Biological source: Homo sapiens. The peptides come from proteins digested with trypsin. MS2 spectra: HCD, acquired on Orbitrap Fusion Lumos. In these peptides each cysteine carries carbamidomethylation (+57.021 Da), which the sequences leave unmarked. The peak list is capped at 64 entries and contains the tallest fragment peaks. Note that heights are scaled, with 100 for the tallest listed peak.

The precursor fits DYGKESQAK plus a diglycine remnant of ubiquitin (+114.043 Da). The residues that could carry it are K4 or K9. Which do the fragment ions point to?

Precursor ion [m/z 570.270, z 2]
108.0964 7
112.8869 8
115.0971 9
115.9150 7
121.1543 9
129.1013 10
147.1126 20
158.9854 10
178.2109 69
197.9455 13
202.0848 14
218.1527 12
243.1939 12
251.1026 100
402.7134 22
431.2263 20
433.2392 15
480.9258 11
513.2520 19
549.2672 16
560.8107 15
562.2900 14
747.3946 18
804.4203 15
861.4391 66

The site of modification is K4; the peptide is DYGK(+114.04)ESQAK. Fits K4, not K9: y1 at 147.1126, y4 at 433.2392 and y5 at 562.2900.

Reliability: very strong
Peak identities: 147.1126 -> y1; 218.1527 -> y2; 433.2392 -> y4; 562.2900 -> y5; 804.4203 -> y6; 402.7134 -> y6++; 861.4391 -> y7; 431.2263 -> y7++; 129.1013 -> y1-H2O; 251.1026 -> a2